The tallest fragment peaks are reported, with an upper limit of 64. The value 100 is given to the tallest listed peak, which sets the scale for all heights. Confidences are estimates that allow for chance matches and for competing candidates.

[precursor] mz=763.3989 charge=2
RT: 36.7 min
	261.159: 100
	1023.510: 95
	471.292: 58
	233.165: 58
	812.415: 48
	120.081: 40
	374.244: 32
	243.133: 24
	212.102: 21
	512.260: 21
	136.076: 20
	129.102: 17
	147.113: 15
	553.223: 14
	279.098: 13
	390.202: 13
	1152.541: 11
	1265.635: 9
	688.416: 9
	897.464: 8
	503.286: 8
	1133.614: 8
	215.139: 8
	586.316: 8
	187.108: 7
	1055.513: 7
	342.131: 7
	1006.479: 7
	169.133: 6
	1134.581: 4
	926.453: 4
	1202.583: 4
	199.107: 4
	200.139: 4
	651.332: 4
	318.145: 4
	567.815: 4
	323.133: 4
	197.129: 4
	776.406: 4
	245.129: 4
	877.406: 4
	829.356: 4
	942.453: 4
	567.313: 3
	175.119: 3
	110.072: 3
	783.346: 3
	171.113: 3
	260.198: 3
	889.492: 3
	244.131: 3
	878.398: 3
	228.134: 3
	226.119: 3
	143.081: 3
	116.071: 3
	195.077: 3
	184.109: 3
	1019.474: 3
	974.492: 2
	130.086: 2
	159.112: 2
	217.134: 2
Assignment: LFLEPNPEDPLNK [99%]
Mods: none
Calculated mass: 1524.7824 Da
Error: +0.5 ppm
Bonds covered: 10 of 12
Protein's organism: Homo sapiens
Observed mass: 1524.783 Da
Fragment assignments: [(120.081, "immonium F"), (129.102, "y(1)-H2O"), (130.086, "y(1)-NH3"), (147.113, "y(1)"), (184.109, "int(PN-CO)"), (200.139, "int(LN-CO)"), (212.102, "int(PN)"), (215.139, "int(LE-CO)"), (228.134, "int(LN)"), (233.165, "a(2)"), (243.133, "int(LE)"), (244.131, "y(2)-NH3"), (261.159, "b(2)"), (342.131, "int(PED)"), (374.244, "b(3)"), (390.202, "int(FLE)"), (471.292, "y(4)"), (503.286, "b(4)"), (512.260, "y(9)(2+)"), (553.223, "int(PNPED)"), (586.316, "y(5)"), (812.415, "y(7)"), (926.453, "y(8)"), (1006.479, "y(9)-NH3"), (1023.510, "y(9)"), (1055.513, "b(9)"), (1152.541, "b(10)"), (1265.635, "b(11)")]

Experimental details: Taxonomy: Homo sapiens. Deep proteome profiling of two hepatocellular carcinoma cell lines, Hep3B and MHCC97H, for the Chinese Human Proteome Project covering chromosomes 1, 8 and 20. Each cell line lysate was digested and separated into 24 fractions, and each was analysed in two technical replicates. Recorded for this sample: run type: fraction series; strain: MHCC97H; material: cells; health: hepatocellular carcinoma; method: Q Exactive, data-dependent LC-MS/MS; fraction: fraction 4. These are HCD spectra.